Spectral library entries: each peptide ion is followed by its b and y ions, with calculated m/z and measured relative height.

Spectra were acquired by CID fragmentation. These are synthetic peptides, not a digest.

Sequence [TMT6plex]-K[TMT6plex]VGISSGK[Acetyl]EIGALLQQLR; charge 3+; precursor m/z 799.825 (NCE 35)
288.203;2 "y2"
294.218;2 "b1++"
329.206;2 "y5++"
343.752;5 "b2++"
372.263;8 "b3++"
416.262;7 "y3"
428.805;11 "b4++"
472.321;10 "b5++"
506.319;4 "y9++"
515.837;10 "b6++"
544.320;25 "y4"
570.840;3 "y10++"
587.428;8 "b1"
629.400;50 "b8++"
655.893;1 "y11++"
657.404;28 "y5"
684.404;1 "y12++"
686.497;9 "b2"
693.922;100 "b9++"
727.920;3 "y13++"
743.518;5 "b3"
750.464;83 "b10++"
770.488;28 "y6"
771.436;17 "y14++"
778.974;60 "b11++"
814.493;44 "b12++"
827.978;2 "y15++"
841.525;18 "y7"
856.602;13 "b4"
871.035;48 "b13++"
898.547;79 "y8"
927.577;20 "b14++"
943.634;6 "b5"
991.606;9 "b15++"
1011.631;45 "y9"
1030.666;3 "b6"
1055.635;12 "b16++"
1087.688;3 "b7"
1112.177;14 "b17++"
1140.674;17 "y10"
1257.793;4 "b8"
1310.779;2 "y11"
1367.801;5 "y12"
1386.836;3 "b9"
1454.833;3 "y13"
1541.865;4 "y14"
1811.039;1 "y17"

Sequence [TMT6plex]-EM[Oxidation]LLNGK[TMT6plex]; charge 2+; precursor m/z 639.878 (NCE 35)
359.213;71 "b1"
376.276;43 "y1"
387.258;2 "y5++"
433.297;62 "y2"
460.775;6 "y6++"
506.248;28 "b2"
547.340;100 "y3"
619.332;97 "b3"
660.424;57 "y4"
732.416;54 "b4"
773.508;46 "y5"
846.459;32 "b5"
903.481;17 "b6"
920.544;42 "y6"

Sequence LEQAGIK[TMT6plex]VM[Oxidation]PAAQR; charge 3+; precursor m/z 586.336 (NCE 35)
175.119;5 "y1"
243.134;6 "b2"
271.656;2 "y5++"
303.178;3 "y2"
345.174;11 "y6++"
371.193;8 "b3"
374.215;3 "y3"
442.230;9 "b4"
445.252;3 "y4"
485.300;20 "b7++"
499.251;33 "b5"
534.834;28 "b8++"
542.305;100 "y5"
573.337;58 "y8++"
608.352;61 "b9++"
612.335;12 "b6"
629.879;17 "y9++"
656.878;3 "b10++"
658.390;61 "y10++"
689.340;28 "y6"
692.397;6 "b11++"
693.908;44 "y11++"
727.916;8 "b12++"
757.937;58 "y12++"
788.408;16 "y7"
791.945;17 "b13++"
822.459;5 "y13++"
969.593;2 "b7"

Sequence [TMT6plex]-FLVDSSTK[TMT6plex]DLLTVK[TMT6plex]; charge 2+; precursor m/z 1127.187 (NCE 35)
376.276;50 "y1"
377.239;10 "b1"
475.344;12 "y2"
490.323;18 "b2"
576.392;25 "y3"
589.391;20 "b3"
637.926;1 "y7++"
668.897;1 "b8++"
688.450;2 "y8++"
689.476;11 "y4"
704.418;70 "b4"
726.411;19 "b9++"
731.966;1 "y9++"
775.482;100 "y10++"
782.953;5 "b10++"
791.450;5 "b5"
802.560;80 "y5"
832.995;14 "y11++"
839.495;18 "b11++"
878.482;4 "b6"
882.530;3 "y12++"
890.019;4 "b12++"
917.587;22 "y6"
939.072;15 "y13++"
939.553;14 "b13++"
979.530;6 "b7"
1274.845;9 "y7"
1336.788;8 "b8"
1375.892;8 "y8"
1451.815;85 "b9"
1462.925;9 "y9"
1549.957;82 "y10"
1564.899;24 "b10"
1664.984;24 "y11"
1677.983;43 "b11"
1764.052;19 "y12"
1779.030;14 "b12"
1877.136;10 "y13"
1878.099;24 "b13"

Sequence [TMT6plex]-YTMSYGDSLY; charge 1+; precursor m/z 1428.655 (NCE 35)
494.281;5 "b2"
625.322;10 "b3"
712.354;14 "b4"
875.417;13 "b5"
932.439;8 "b6"
1047.465;100 "b7"
1134.497;35 "b8"
1247.582;44 "b9"

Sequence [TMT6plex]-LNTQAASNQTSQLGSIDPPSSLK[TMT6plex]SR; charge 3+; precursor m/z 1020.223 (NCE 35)
453.782;2 "y6++"
502.309;5 "y7++"
550.835;100 "y8++"
686.403;2 "b4"
732.493;1 "y4"
736.917;1 "y12++"
757.441;3 "b5"
793.459;3 "y13++"
828.478;3 "b6"
857.488;1 "y14++"
901.004;2 "y15++"
906.557;3 "y6"
915.510;2 "b7"
951.528;2 "y16++"
1003.610;7 "y7"
1029.553;2 "b8"
1100.662;14 "y8"
1157.611;2 "b9"
1215.689;3 "y9"
1258.659;1 "b10"
1328.774;2 "y10"
1345.691;2 "b11"
1358.707;2 "y24++"
1415.806;2 "y11"
1442.774;2 "b24++"
1472.827;2 "y12"
1473.750;2 "b12"
1586.834;1 "b13"
1958.998;31 "b17"

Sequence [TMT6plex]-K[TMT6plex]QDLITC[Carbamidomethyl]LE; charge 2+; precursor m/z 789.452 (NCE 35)
261.145;2 "y2"
421.175;6 "y3"
472.302;37 "b4++"
522.223;7 "y4"
528.845;51 "b5++"
579.368;36 "b6++"
587.428;12 "b1"
635.307;1 "y5"
659.384;100 "b7++"
715.487;89 "b2"
748.391;11 "y6"
830.514;53 "b3"
943.598;20 "b4"
1056.682;45 "b5"
1157.729;14 "b6"
1317.760;1 "b7"

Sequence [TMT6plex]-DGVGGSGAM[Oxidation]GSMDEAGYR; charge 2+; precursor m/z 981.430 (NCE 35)
345.197;33 "b1"
466.241;33 "y4"
501.287;17 "b3"
595.283;100 "y5"
830.421;17 "b8"
1367.577;50 "b13"
1617.663;33 "y17"

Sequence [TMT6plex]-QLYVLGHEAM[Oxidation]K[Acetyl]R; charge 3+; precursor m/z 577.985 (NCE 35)
175.119;3 "y1"
345.224;6 "y2"
358.229;5 "b1"
415.203;50 "y6++"
443.714;31 "y7++"
471.313;21 "b2"
492.260;15 "y3"
500.256;30 "y8++"
520.808;62 "b7++"
549.790;14 "y9++"
563.297;65 "y4"
585.329;29 "b8++"
620.848;31 "b9++"
634.376;50 "b3"
687.864;7 "y11++"
692.340;72 "y5"
694.366;17 "b10++"
733.445;100 "b4"
779.418;16 "b11++"
829.398;29 "y6"
846.529;54 "b5"
886.420;39 "y7"
903.550;90 "b6"
999.504;9 "y8"
1040.609;1 "b7"

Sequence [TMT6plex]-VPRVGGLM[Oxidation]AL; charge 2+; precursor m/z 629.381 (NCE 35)
329.239;75 "b1"
528.315;25 "b8++"
563.834;50 "b9++"
929.524;100 "y9"

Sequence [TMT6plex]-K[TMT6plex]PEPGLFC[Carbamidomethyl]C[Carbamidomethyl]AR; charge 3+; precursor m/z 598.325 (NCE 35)
175.119;2 "y1"
246.156;1 "y2"
294.218;29 "b1++"
342.744;2 "b2++"
406.187;9 "y3"
407.265;100 "b3++"
455.792;4 "b4++"
484.302;15 "b5++"
490.726;26 "y8++"
540.845;32 "b6++"
566.217;9 "y4"
587.428;26 "b1"
614.379;11 "b7++"
694.394;12 "b8++"
713.286;13 "y5"
774.409;10 "b9++"
809.928;11 "b10++"
813.523;6 "b3"
826.370;4 "y6"
883.391;5 "y7"
980.444;47 "y8"
1080.682;1 "b6"
1206.539;27 "y10"

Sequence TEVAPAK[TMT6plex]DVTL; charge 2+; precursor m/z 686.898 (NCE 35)
231.098;18 "b2"
233.150;5 "y2"
330.166;25 "b3"
332.218;1 "y3"
401.203;26 "b4"
402.755;9 "y5++"
447.245;2 "y4"
463.779;3 "b7++"
486.800;96 "y7++"
498.256;3 "b5"
521.293;7 "b8++"
522.319;50 "y8++"
569.293;4 "b6"
570.827;78 "b9++"
571.853;74 "y9++"
621.351;97 "b10++"
636.374;4 "y10++"
804.503;6 "y5"
875.540;5 "y6"
926.551;8 "b7"
972.593;100 "y7"
1041.578;4 "b8"
1043.630;23 "y8"
1140.646;9 "b9"
1142.698;7 "y9"

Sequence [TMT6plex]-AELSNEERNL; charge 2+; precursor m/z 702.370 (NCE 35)
301.207;14 "b1"
402.246;33 "y3"
430.250;42 "b2"
431.207;12 "y7++"
531.289;79 "y4"
543.334;30 "b3"
579.801;51 "b8++"
630.366;23 "b4"
636.823;100 "b9++"
660.331;7 "y5"
744.409;21 "b5"
774.374;7 "y6"
861.406;26 "y7"
873.452;95 "b6"
974.490;37 "y8"
1002.494;40 "b7"
1103.533;16 "y9"